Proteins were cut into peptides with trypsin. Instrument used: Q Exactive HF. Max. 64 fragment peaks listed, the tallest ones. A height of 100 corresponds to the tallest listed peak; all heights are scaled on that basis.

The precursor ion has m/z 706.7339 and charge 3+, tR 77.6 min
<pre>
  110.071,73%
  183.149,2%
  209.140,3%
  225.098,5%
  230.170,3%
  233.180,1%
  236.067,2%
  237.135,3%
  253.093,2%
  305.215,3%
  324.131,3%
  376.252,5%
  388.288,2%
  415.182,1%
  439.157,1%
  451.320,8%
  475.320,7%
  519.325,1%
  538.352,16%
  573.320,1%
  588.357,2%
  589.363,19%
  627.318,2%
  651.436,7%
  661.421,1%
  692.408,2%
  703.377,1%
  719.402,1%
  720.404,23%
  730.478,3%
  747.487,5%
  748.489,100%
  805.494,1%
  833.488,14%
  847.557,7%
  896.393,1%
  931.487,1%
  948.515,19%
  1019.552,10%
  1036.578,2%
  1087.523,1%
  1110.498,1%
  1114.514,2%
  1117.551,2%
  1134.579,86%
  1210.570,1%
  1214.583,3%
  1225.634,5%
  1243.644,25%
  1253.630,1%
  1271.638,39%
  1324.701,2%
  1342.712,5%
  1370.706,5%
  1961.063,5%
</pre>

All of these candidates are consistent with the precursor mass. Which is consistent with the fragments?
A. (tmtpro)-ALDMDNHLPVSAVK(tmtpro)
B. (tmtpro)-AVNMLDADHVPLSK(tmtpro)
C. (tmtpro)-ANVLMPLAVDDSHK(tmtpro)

Option B: (tmtpro)-AVNMLDADHVPLSK(tmtpro). Matched b and y fragment ions: 3 for A, 15 for B and 4 for C.

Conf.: almost certain, 99%
Matched peaks: imm H 110.071 | int HV-CO 209.140 | int DH-CO 225.098 | int HV 237.135 | int DH 253.093 | cleaved tag 305.215 | int ADH 324.131 | b1+ 376.252 | int LDAD 415.182 | int DADH 439.157 | y1+ 451.320 | b2+ 475.320 | y2+ 538.352 | b3+ 589.363 | b9-H2O++ 627.318 | y3+ 651.436 | a4+ 692.408 | b4-NH3+ 703.377 | b4+ 720.404 | y4-H2O+ 730.478 | y4+ 748.489 | a5+ 805.494 | b5+ 833.488 | y5+ 847.557 | b6-NH3+ 931.487 | b6+ 948.515 | b7+ 1019.552 | b8-NH3+ 1117.551 | b8+ 1134.579 | a9+ 1243.644 | b9-H2O+ 1253.630 | b9+ 1271.638 | a10+ 1342.712 | b10+ 1370.706